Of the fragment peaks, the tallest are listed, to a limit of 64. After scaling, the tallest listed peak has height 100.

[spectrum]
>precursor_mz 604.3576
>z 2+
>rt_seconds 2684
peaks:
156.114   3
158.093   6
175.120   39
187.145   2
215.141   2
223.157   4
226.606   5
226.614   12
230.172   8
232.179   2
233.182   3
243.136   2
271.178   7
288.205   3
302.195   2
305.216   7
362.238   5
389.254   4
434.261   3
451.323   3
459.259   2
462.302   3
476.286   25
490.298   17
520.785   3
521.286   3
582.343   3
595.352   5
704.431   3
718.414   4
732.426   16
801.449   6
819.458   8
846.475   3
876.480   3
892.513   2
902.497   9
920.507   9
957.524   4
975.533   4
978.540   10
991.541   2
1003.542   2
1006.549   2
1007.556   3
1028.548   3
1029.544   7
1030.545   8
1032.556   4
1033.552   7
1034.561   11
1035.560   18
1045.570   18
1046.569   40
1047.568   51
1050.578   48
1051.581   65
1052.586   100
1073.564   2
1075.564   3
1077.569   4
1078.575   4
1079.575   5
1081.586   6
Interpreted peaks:
175.120: y(1)
288.205: y(2)
389.254: y(3)
476.286: y(4)
718.414: y(6)
846.475: y(7)
362.238: b(1)
490.298: b(2)
732.426: b(4)
819.458: b(5)
920.507: b(6)
158.093: y(1)-17
271.178: y(2)-17
459.259: y(4)-17
801.449: b(5)-18
902.497: b(6)-18
462.302: a(2)
704.431: a(4)
892.513: a(6)
595.352: prec-18(2+)
305.216: whole tag
Top hit: (+304.21)-GQLESTLR (99%)
Modifications: a TMTpro tag on the N-terminus | Mass error: +9.4 ppm | Share of listed intensity explained: 27% | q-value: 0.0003 | Protein: Rab GTPase-binding effector protein 1 (Rabep1, O35551) | Protein positions: 756-763

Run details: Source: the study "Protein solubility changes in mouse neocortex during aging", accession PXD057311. organism=Mus musculus. Neocortex tissue fractions run on short gels, in-gel trypsin digestion, TMT 18-plex labelling, pooling, basic pH reverse phase fractionation, nano C18 LC-MS/MS (90 min gradient) in data-dependent HCD mode on an Orbitrap. Conditions of this sample: run type: fraction series; material: neocortex; fraction: basic pH fraction 54. Proteins were cut into peptides with trypsin. Spectra from Orbitrap Exploris 480, fragmentation method HCD.